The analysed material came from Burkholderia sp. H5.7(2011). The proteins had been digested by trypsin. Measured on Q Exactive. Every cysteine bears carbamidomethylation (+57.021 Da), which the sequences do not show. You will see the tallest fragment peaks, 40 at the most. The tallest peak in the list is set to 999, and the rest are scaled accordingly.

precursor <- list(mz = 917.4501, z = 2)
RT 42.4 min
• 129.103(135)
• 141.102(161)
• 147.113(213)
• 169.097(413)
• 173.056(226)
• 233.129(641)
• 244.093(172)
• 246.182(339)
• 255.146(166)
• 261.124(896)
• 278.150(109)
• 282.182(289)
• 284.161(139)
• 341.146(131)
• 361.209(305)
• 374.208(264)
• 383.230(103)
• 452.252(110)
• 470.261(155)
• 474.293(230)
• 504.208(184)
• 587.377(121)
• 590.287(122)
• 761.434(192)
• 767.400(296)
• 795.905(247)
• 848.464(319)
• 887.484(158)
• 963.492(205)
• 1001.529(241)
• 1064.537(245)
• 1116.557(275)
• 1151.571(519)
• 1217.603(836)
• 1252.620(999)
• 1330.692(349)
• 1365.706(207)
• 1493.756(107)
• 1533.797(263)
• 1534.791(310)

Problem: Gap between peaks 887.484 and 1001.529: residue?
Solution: Between the peaks lies a gap of 114.045, matching asparagine (N), for which the residue mass is 114.043.

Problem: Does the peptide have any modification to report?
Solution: No, nothing to report.

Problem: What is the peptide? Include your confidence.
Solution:
#1 DGAPYITDNGNEIIDVK (99%)

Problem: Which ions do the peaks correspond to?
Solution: y1-H2O at 129.103; y1 at 147.113; b2 at 173.056; b3 at 244.093; y2 at 246.182; b4 at 341.146; y3 at 361.209; internal PYI at 374.208; y4 at 474.293; b5 at 504.208; y5 at 587.377; internal PYITD at 590.287; y14^2+ at 795.905; y8 at 887.484; y9 at 1001.529; y10 at 1116.557; y11 at 1217.603; y12 at 1330.692; y13 at 1493.756
Probable co-eluting peptide: STLPAITSTDSPAYAALR [z=2] - b5 at 470.261; y7 at 761.434; y8 at 848.464; y9 at 963.492; y10 at 1064.537; y11 at 1151.571; y12 at 1252.620; y13 at 1365.706; y15 at 1533.797